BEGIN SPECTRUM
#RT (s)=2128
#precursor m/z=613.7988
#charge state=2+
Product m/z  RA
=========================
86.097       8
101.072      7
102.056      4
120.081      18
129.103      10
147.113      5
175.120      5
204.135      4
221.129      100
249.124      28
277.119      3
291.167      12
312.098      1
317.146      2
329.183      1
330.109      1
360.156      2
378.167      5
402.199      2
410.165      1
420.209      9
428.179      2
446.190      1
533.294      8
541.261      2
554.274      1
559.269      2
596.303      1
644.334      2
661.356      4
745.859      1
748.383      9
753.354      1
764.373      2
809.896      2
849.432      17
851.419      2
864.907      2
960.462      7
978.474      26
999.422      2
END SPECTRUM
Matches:
1) TFETSQLESGK (prob. 99%)
Monoisotopic mass: 1225.5826 Da
Error: +0.3 ppm
Explained intensity: 91%
Backbone bonds with an ion: 9 of 10
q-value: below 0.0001
Protein match: Zinc finger CCCH domain-containing protein 13 (Zc3h13, E9Q784)
Organism: Mus musculus
Peak identities:
m/z 86.097: imm L/I
m/z 101.072: imm Q
m/z 102.056: imm E
m/z 120.081: imm F
m/z 129.103: y1-H2O+
m/z 147.113: y1+
m/z 204.135: y2+
m/z 221.129: a2+
m/z 249.124: b2+
m/z 277.119: int(FE)
m/z 291.167: y3+
m/z 317.146: int(TSQ)
m/z 329.183: int(SQL)
m/z 360.156: b3-H2O+
m/z 378.167: b3+
m/z 402.199: y4-H2O+
m/z 420.209: y4+
m/z 446.190: int(ETSQ)
m/z 533.294: y5+
m/z 554.274: y10-H2O++
m/z 661.356: y6+
m/z 748.383: y7+
m/z 849.432: y8+
m/z 960.462: y9-H2O+
m/z 978.474: y9+

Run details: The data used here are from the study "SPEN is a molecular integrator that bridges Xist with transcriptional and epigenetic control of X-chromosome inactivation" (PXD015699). The analysed material came from Mus musculus. Proteins were digested with trypsin. The mass spectrometer used was Q Exactive HF-X, with HCD as the fragmentation method.